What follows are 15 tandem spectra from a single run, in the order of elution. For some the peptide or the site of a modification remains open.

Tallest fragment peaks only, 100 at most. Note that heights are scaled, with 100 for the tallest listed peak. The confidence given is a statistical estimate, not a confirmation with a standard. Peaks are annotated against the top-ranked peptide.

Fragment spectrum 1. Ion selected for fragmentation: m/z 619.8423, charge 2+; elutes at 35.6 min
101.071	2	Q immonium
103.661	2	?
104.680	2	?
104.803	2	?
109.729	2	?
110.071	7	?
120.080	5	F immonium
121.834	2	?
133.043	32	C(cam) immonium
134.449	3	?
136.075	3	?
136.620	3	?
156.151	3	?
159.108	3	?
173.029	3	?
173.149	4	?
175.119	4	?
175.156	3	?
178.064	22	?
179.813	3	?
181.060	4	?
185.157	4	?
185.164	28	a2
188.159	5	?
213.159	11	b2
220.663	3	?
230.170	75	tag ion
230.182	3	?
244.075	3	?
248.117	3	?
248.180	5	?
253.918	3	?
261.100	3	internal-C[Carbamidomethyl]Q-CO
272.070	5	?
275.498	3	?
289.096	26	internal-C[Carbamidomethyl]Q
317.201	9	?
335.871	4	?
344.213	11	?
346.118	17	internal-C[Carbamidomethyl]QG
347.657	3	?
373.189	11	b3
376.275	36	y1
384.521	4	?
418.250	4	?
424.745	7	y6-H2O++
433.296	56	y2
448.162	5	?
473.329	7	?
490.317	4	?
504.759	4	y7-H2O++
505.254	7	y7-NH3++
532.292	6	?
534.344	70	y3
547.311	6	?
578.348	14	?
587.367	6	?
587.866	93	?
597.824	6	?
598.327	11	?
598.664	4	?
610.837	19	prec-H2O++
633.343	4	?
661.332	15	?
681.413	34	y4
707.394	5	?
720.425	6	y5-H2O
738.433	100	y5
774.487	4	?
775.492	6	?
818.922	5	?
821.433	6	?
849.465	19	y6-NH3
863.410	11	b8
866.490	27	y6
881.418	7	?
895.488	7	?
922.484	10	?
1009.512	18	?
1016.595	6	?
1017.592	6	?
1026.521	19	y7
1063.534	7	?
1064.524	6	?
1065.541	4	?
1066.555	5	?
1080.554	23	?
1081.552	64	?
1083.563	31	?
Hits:
  VIC[Carbamidomethyl]QGFTGK[TMT6plex] (high, 99%)

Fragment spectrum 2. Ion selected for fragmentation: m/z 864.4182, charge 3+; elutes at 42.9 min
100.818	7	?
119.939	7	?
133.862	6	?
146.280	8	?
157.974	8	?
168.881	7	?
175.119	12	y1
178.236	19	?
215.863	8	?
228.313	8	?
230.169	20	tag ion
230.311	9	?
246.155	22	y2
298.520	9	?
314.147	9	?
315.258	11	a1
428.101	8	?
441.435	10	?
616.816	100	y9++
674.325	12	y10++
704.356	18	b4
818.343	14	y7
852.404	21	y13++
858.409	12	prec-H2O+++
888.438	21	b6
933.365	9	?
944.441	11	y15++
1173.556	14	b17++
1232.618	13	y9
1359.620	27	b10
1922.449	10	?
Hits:
  [TMT6plex]-LC[Carbamidomethyl]NSPSPQMN[Deamidated]GK[TMT6plex]PC[Carbamidomethyl]EGEAR (fairly high, 90%)

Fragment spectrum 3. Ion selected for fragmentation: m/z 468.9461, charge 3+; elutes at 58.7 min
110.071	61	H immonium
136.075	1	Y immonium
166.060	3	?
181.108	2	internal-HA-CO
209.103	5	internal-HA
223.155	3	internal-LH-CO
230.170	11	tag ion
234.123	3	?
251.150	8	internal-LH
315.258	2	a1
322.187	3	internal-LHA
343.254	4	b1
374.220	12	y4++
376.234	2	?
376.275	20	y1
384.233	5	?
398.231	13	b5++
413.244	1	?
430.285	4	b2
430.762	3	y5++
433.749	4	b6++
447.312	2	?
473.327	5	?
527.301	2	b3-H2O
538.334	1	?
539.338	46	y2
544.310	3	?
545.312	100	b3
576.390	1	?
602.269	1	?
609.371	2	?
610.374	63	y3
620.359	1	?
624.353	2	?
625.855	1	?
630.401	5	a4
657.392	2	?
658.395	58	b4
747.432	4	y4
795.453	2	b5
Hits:
  [TMT6plex]-LSDLHAYK[TMT6plex] (high, 99%)

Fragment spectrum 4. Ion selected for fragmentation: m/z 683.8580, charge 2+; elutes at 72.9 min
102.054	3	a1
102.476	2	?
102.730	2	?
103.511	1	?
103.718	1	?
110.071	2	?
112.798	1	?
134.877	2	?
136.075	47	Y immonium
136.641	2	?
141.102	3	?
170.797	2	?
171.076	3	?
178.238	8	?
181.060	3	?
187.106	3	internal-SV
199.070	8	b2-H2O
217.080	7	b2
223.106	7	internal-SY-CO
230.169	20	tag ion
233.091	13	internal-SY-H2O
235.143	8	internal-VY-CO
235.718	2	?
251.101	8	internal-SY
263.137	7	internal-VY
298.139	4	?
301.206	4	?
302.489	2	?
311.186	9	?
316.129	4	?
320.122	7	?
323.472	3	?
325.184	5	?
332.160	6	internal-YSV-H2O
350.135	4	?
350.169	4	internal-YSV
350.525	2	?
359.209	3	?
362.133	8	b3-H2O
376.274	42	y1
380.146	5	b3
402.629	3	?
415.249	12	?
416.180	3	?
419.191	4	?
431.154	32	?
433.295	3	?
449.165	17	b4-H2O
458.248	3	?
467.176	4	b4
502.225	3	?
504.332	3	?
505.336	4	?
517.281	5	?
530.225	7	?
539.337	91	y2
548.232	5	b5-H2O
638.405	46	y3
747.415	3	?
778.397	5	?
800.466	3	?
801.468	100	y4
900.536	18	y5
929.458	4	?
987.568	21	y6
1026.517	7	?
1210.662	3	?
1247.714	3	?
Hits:
  ESYSVYVYK[TMT6plex] (high, 99%)

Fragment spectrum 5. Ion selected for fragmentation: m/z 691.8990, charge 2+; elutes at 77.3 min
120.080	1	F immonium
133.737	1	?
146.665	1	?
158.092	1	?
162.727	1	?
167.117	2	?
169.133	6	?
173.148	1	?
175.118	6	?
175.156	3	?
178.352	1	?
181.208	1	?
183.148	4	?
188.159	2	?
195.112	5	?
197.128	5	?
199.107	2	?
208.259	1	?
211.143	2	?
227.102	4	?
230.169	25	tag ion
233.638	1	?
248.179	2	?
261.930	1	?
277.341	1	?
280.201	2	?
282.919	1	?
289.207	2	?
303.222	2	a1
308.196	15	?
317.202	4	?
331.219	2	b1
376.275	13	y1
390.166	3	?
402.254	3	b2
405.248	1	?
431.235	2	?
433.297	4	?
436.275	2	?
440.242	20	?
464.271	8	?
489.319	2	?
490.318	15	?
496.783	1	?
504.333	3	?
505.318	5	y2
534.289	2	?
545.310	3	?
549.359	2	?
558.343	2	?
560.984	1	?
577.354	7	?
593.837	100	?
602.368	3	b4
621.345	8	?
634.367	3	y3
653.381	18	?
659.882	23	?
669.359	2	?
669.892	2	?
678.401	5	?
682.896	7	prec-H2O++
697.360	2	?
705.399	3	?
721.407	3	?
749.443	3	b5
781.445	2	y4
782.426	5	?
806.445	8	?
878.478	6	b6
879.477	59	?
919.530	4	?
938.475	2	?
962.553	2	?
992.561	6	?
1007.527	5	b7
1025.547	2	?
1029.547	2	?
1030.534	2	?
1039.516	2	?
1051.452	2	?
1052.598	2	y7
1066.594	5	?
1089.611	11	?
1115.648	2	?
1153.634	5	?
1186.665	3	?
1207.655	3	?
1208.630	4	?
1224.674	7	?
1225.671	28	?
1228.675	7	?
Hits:
  [TMT6plex]-TASLFEQ[Deamidated]K[TMT6plex] (medium, 70%)

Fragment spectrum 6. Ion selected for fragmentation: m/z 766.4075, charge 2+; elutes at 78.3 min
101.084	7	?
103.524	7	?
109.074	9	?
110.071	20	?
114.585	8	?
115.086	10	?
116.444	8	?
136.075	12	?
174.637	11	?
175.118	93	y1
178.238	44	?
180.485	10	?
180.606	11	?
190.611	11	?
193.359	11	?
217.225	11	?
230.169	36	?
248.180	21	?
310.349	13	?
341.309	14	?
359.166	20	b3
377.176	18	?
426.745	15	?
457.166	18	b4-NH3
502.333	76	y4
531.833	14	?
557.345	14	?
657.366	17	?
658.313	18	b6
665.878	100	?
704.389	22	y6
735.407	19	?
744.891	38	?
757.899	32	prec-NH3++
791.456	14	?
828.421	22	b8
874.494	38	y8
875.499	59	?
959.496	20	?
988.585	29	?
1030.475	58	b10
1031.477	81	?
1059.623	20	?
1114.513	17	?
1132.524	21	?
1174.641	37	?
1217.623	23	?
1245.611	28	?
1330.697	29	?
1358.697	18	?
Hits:
  SDRDALGISDTLIR (medium, 70%)

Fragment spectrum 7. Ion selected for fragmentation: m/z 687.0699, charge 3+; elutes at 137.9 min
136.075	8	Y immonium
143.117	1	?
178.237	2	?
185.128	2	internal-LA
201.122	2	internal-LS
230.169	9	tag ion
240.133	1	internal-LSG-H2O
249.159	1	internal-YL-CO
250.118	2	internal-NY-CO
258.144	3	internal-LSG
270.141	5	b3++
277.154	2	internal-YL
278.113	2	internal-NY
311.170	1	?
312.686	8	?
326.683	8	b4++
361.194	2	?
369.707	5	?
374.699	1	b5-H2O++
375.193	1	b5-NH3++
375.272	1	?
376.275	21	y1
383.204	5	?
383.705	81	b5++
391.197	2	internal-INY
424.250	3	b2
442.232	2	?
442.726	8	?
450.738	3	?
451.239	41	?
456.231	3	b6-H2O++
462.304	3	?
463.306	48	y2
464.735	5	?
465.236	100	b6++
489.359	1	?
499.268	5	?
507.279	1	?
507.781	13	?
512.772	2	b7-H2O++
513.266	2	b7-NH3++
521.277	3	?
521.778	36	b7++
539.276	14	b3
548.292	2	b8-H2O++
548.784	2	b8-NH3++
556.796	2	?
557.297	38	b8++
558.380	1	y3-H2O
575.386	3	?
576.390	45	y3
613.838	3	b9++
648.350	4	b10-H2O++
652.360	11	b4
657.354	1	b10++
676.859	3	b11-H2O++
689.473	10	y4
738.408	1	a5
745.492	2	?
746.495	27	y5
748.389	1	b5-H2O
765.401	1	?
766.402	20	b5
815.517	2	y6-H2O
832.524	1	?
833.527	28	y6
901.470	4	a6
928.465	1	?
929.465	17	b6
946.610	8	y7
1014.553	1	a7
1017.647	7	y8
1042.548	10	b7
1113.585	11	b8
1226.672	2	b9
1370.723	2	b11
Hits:
  [TMT6plex]-GHDINYLALSGILSK[TMT6plex] (high, 99%)

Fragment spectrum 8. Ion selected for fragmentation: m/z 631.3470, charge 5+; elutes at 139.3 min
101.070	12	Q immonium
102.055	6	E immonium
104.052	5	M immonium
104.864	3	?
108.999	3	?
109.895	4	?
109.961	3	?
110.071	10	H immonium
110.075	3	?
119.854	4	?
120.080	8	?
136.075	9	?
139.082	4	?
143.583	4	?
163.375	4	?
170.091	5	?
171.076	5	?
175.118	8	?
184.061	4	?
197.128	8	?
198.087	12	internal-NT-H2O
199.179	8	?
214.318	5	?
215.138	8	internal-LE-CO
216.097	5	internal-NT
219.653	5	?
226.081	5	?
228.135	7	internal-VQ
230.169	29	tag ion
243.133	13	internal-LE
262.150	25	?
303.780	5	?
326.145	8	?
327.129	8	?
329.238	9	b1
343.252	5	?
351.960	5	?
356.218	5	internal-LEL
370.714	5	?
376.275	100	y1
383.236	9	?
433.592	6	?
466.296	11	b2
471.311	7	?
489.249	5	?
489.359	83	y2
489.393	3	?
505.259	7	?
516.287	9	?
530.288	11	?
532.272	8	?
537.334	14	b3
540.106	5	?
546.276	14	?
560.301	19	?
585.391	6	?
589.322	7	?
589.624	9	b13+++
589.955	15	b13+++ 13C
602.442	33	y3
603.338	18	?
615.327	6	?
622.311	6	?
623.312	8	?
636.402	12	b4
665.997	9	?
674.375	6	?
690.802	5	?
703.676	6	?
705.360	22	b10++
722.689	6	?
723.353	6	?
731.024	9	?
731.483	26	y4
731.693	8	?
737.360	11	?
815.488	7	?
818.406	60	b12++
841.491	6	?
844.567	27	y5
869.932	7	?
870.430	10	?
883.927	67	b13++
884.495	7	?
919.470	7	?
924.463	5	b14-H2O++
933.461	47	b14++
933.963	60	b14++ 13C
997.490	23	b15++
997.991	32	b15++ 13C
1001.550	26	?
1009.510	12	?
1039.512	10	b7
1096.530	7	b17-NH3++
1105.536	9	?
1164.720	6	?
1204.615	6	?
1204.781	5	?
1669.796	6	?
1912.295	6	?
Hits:
  [TMT6plex]-VHAVQC[Carbamidomethyl]DVRDPEMVQNTVLELIK[TMT6plex] with an M+1 precursor (high, 98%)

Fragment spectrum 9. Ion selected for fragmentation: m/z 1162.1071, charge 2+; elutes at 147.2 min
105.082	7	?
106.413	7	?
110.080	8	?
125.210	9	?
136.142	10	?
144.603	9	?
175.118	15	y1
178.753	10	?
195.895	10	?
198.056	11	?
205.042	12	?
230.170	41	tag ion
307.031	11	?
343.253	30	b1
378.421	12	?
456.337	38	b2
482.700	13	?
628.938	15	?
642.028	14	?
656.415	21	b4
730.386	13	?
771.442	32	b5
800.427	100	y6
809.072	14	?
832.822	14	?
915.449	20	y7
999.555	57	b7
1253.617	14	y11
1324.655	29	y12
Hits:
  [TMT6plex]-LLAEDLDAPGSPN[Deamidated]SYIVYR (high, 98%)

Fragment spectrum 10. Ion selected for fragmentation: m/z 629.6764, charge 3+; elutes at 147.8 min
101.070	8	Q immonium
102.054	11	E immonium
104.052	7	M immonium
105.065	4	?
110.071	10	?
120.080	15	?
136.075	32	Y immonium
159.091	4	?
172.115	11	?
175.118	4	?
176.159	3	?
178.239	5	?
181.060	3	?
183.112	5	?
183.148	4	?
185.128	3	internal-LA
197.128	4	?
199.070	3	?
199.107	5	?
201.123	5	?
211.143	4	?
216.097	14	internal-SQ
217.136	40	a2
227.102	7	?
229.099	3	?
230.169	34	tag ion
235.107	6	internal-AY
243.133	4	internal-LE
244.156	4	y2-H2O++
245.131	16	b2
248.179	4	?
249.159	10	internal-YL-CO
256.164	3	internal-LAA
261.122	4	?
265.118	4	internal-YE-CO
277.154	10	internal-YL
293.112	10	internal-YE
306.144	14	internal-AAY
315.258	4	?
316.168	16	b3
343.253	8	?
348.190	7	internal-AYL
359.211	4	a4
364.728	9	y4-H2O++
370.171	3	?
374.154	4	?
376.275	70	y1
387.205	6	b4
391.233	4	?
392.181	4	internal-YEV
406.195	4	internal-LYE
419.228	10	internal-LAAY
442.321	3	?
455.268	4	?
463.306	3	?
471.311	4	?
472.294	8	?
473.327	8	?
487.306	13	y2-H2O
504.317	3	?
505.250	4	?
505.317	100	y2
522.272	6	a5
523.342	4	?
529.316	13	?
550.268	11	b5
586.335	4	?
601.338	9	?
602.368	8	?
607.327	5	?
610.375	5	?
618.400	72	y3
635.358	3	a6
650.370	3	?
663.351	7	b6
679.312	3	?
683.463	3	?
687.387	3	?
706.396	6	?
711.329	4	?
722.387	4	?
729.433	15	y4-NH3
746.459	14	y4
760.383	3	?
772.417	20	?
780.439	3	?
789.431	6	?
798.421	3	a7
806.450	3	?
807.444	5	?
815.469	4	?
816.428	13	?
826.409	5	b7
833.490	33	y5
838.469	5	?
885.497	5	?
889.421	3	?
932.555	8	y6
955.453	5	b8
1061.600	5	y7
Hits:
  MLAAYLYEVSQLEK[TMT6plex] (high, 99%)

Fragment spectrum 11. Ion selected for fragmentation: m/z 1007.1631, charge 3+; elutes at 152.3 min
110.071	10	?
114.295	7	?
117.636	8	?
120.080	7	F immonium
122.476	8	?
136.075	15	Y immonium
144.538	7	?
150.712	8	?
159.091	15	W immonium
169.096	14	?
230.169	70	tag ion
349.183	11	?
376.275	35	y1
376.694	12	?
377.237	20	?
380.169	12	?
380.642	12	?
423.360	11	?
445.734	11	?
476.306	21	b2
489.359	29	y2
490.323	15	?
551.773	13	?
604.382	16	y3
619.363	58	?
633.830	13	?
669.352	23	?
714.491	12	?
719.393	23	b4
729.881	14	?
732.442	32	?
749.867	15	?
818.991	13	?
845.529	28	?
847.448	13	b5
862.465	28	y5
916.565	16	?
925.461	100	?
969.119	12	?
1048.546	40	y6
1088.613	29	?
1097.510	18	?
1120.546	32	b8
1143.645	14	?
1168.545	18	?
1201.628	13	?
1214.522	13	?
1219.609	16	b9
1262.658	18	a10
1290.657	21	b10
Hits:
  [TMT6plex]-VFQN[Deamidated]QTGDVAC[Carbamidomethyl]GSYTLWEEDLK[TMT6plex] (fairly high, 85%)
  [TMT6plex]-VFQ[Deamidated]NQTGDVAC[Carbamidomethyl]GSYTLWEEDLK[TMT6plex] (very low, 10%)
Positional isomers that this scan does not fully resolve.

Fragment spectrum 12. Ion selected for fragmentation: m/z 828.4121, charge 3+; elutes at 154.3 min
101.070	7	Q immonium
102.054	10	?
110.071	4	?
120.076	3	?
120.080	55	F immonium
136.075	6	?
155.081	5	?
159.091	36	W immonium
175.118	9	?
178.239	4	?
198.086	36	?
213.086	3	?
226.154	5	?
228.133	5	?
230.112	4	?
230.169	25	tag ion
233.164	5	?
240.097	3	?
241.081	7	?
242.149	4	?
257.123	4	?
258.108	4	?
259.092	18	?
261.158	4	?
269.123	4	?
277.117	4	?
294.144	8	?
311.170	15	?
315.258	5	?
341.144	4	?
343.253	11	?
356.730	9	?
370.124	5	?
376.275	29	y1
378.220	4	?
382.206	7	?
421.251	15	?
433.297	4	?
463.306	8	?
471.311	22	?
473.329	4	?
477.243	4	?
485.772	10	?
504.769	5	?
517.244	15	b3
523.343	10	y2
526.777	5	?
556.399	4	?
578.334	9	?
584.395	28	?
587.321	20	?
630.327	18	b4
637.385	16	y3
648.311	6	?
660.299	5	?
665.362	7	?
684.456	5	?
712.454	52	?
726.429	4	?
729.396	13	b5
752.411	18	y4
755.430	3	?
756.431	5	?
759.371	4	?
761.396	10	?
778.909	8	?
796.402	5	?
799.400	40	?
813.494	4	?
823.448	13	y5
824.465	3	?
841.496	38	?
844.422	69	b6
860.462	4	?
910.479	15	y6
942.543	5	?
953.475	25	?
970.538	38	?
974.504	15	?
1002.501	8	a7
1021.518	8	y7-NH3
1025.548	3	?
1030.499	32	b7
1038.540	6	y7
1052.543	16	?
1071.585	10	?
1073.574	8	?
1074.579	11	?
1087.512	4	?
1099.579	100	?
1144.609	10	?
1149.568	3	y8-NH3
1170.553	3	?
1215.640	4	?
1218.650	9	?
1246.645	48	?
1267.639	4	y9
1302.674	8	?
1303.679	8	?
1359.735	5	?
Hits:
  [TMT6plex]-DGDLVDWWTQQSAN[Deamidated]NFK[TMT6plex] (high, 98%)

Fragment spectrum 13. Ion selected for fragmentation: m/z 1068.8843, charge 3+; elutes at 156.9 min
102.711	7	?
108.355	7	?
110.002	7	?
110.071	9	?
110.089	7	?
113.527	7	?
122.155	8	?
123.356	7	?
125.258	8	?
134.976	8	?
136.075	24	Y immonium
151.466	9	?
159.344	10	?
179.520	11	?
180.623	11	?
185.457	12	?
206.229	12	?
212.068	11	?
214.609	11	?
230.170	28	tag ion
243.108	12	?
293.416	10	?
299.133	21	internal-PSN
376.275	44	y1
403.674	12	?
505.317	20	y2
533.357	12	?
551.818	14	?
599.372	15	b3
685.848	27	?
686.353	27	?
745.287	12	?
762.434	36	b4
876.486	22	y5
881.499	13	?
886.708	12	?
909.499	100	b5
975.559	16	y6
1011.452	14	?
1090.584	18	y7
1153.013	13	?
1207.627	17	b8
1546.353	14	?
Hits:
  [TMT6plex]-IQQYFPSNYVEDISTVDVEELEK[TMT6plex] with an M+1 precursor (fairly high, 90%)

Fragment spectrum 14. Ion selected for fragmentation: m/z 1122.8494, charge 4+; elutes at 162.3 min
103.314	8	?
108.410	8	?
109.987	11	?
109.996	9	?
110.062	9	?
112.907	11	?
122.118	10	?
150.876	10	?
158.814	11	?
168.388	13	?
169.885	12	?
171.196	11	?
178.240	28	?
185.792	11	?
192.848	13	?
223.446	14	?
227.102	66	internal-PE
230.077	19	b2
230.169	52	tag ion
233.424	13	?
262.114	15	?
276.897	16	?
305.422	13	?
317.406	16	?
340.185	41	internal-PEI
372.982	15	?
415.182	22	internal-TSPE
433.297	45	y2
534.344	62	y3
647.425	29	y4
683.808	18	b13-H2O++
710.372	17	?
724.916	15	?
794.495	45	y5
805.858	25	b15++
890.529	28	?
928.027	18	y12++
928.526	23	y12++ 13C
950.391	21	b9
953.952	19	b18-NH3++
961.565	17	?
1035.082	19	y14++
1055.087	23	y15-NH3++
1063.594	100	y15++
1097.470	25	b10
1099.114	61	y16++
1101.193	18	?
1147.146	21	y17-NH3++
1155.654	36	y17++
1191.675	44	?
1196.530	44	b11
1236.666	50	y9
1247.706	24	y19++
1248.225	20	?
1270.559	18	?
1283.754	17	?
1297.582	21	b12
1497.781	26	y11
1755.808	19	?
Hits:
  NDANPETHAFVTSPEIVTALAIAGTLK[TMT6plex]FNPETDFLTGK[TMT6plex] (fairly high, 90%)

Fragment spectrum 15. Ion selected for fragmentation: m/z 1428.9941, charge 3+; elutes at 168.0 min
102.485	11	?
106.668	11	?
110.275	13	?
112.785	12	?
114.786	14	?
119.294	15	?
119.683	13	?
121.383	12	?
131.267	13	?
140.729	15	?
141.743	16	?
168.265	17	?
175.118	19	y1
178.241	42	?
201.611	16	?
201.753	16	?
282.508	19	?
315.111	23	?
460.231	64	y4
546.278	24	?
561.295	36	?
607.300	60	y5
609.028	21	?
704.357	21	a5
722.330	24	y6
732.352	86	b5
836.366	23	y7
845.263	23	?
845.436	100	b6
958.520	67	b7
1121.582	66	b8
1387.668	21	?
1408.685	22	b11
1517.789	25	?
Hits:
  [TMT6plex]-DC[Carbamidomethyl]AGVILYSAEC[Carbamidomethyl]ATQVALDGIQC[Carbamidomethyl]FGAN[Deamidated]GYINDFPMGR with an M+1 precursor (medium, 65%)
  [TMT6plex]-DC[Carbamidomethyl]AGVILYSAEC[Carbamidomethyl]ATQVALDGIQ[Deamidated]C[Carbamidomethyl]FGANGYINDFPMGR with an M+1 precursor (very low, 5%)
  [TMT6plex]-DC[Carbamidomethyl]AGVILYSAEC[Carbamidomethyl]ATQ[Deamidated]VALDGIQC[Carbamidomethyl]FGANGYINDFPMGR with an M+1 precursor (very low, 5%)
  [TMT6plex]-DC[Carbamidomethyl]AGVILYSAEC[Carbamidomethyl]ATQVALDGIQC[Carbamidomethyl]FGANGYIN[Deamidated]DFPMGR with an M+1 precursor (very low, 5%)

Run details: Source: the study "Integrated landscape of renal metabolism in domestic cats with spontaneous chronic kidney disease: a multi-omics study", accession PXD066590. The biological material was derived from Felis catus. Experimental condition: material: kidney cortex. The protease here was trypsin. Mass spectrometer used: Orbitrap Fusion Lumos.